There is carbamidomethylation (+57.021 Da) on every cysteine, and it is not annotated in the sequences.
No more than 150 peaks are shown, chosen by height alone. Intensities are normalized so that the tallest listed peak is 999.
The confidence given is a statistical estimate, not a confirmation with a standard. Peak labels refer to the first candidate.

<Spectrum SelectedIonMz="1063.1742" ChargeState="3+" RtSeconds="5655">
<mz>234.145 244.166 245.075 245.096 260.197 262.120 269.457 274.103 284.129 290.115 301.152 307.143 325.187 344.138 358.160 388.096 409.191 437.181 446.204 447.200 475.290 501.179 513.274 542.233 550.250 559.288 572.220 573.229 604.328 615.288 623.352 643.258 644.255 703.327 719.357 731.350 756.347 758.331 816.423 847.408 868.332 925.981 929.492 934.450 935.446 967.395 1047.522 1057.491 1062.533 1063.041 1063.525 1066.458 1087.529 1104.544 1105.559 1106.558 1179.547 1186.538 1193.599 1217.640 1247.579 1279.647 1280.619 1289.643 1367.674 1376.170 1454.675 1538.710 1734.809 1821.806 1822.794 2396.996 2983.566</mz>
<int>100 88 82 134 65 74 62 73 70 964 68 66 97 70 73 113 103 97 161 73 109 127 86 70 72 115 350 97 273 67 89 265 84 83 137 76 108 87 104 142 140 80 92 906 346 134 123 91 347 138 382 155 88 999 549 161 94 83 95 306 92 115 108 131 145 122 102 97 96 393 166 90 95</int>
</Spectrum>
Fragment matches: 234.15 is y2 +SK, 475.29 is y4 +QL, 604.33 is y5 +E, 719.36 is y6 +D, 847.41 is y7 +Q, 934.45 is y8 +S, 1047.52 is y9 +I, 1104.54 is y10 +G, 1217.64 is y11 +L, 731.35 is y13++ +DE, 1734.81 is y16 +GES, 1821.81 is y17 +S, 1376.17 is y25++, 290.12 is b3 +TGM, 437.18 is b4 +F, 1087.53 is y10-NH3, 1367.67 is y25-NH3++, 262.12 is a3, 409.19 is a4, 1057.49 is parent-NH3+++, 245.08 is int. DE, 274.10 is int. SGE, 358.16 is int. DEL, 935.45 is y8 13C, 1822.79 is y17 13C
Interpretation: TGMFPSN[Deamidated]FIKELSGESDELGISQDEQLSK 50% or TGMFPSNFIKELSGESDELGISQDEQLSK selected as M+1 50%
The extra dalton could be deamidation or an isotope peak.
Protein match: SH3 domain-containing kinase-binding protein 1 (SH3KBP1, Q96B97) | Residues: 144-172 | Species: Homo sapiens | Observed mass: 3186.501 Da

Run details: Origin (species): Homo sapiens. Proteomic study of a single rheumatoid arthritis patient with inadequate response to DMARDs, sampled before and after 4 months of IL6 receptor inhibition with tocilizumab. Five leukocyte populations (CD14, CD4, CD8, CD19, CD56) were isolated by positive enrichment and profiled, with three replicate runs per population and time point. Sample details: clinical group: rheumatoid arthritis; material: CD14+ monocytes; method: LC-MS/MS Q Exactive. The protease here was trypsin. Peptides were fragmented with HCD.